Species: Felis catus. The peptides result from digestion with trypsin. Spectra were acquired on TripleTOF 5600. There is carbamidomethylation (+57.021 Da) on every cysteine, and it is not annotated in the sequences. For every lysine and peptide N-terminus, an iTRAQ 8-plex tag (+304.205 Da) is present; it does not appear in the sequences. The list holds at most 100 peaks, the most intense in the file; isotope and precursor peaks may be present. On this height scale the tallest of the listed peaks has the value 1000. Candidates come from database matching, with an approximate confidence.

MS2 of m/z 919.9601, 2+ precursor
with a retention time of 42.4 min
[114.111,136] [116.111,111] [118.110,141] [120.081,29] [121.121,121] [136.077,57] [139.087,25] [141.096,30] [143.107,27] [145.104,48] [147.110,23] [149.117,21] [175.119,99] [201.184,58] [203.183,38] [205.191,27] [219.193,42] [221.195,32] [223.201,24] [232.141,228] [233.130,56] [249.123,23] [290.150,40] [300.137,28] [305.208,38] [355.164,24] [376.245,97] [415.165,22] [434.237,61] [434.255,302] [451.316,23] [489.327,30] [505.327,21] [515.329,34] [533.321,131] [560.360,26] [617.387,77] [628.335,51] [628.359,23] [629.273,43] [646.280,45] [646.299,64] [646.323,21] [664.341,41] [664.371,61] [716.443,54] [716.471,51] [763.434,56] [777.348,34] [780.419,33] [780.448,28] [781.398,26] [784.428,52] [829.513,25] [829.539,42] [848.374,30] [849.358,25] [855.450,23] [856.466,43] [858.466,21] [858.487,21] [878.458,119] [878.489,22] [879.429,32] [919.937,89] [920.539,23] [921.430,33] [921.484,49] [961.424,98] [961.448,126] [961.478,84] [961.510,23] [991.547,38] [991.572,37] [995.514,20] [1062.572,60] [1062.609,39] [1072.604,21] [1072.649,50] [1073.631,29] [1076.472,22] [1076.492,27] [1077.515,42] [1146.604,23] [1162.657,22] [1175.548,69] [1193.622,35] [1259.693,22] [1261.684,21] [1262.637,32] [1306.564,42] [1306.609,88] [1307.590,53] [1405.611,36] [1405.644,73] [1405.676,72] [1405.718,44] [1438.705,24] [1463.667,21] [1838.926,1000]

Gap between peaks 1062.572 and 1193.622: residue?
A gap of 131.050 fits methionine (M), residue mass 131.040.

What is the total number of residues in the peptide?
14 amino acid residues.

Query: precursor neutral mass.
Neutral mass = 2 × (m/z − 1.00728) = 1837.906 Da.

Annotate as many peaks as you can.
114.111,tag reporter
116.111,tag reporter
118.110,tag reporter
121.121,tag reporter
175.119,y1
232.141,y2
300.137,internal AMP
415.165,internal PMAD
434.255,b1
505.327,a2
533.321,b2
629.273,y6-NH3
646.299,y6
664.371,b3
763.434,b4
777.348,y7
848.374,y8
878.458,b5
961.448,y9
991.547,b6
1062.572,b7
1076.492,y10
1175.548,y11
1193.622,b8
1306.609,y12
1405.676,y13

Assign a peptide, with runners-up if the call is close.
EVMVDLAMPMADGR
Confidence: firm, 99%

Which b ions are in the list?
b1, b2, b3, b4, b5, b6, b7 and b8.

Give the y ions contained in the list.
y1, y2, y6, y7, y8, y9, y10, y11, y12 and y13.

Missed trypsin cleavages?
No, none.

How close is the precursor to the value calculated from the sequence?
That is an error of +0.7 ppm, since the calculated m/z is 919.9594.